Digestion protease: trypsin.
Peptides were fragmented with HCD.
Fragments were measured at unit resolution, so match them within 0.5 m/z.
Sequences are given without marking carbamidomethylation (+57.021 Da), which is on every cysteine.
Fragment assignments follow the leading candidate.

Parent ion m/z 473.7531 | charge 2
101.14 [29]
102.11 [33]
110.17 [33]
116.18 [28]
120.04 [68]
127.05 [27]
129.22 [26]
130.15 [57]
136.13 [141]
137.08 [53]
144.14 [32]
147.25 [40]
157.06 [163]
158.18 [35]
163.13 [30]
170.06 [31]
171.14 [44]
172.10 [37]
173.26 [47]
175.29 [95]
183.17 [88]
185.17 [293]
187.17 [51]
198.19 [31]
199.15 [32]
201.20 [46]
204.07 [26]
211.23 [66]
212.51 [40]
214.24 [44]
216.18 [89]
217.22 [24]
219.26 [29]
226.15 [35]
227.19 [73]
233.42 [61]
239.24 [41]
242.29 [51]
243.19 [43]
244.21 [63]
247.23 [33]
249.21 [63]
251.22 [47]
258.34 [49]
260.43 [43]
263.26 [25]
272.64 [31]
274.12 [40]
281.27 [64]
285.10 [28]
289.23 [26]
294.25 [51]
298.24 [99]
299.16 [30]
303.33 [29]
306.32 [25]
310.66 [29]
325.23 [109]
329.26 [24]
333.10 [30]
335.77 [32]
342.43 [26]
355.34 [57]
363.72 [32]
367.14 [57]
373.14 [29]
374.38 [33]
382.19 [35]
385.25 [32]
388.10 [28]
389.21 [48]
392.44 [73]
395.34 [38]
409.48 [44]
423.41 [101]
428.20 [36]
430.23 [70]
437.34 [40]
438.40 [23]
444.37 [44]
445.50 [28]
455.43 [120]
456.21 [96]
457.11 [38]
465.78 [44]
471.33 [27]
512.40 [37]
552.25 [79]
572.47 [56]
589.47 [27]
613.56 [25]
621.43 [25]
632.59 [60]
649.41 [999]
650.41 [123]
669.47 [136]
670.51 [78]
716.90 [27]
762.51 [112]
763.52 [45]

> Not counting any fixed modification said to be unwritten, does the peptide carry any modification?
No modifications to list.

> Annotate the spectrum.
175.29 [y1 +R], 423.41 [y3 +FT], 649.41 [y5 +PE], 325.23 [y5(2+)], 762.51 [y6 +L], 185.17 [b2 +SP], 298.24 [b3 +L], 395.34 [b4 +P], 157.06 [a2 or y1-18], 650.41 [y5 isotope], 763.52 [y6 isotope]

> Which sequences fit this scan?
SPLPEFTR
Probability: 0.99

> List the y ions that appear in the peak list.
y1, y3, y5 and y6.